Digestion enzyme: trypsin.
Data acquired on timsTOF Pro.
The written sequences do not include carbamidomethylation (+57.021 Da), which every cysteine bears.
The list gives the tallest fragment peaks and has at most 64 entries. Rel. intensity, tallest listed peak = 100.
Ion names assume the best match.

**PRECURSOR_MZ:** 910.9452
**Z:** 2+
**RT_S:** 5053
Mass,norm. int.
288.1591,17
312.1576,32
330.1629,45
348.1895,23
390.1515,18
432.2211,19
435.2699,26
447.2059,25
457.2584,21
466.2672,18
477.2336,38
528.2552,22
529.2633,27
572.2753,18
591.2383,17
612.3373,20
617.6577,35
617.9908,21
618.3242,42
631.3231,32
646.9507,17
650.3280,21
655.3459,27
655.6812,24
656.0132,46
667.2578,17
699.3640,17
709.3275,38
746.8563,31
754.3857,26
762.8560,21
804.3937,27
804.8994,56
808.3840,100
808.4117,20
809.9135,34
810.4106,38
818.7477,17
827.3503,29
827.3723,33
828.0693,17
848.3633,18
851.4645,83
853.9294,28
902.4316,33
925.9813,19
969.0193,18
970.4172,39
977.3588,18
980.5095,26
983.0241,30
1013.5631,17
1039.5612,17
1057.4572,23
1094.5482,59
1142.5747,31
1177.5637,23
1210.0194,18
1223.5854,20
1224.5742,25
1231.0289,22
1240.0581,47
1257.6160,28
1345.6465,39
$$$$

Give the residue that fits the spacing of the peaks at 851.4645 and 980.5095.
Spacing 129.0450 -> glutamate (E), residue mass 129.0426.

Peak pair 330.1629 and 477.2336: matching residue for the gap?
A gap of 147.0707 fits phenylalanine (F), residue mass 147.0684.

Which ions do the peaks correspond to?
[(435.2699, "y3 +FLR"), (851.4645, "y7"), (980.5095, "y8 +E"), (1094.5482, "y9 +N"), (1257.6160, "y10 +Y"), (330.1629, "b3 +DTL"), (477.2336, "b4 +F"), (970.4172, "b8"), (1057.4572, "b9 +S"), (312.1576, "b3-H2O"), (709.3275, "b6-H2O"), (902.4316, "p-NH3²⁺"), (348.1895, "internal-LFS")]

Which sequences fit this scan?
DTLFSYNESSELFLR
Chance of being right: 99%
Other possibilities: n/a

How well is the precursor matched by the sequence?
Calculation gives m/z 910.9387, hence an error of +7.1 ppm.

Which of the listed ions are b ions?
b3, b4, b8 and b9.

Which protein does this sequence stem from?
RNA cytidine acetyltransferase (EDS130_LOCUS16445, A0A815H058, Adineta ricciae), residues 516 to 530; it is shared, with other genes numbering 7.

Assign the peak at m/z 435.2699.
You are looking at y3 at m/z 435.2699, which corresponds to the last 3 residues (FLR), charge 1+.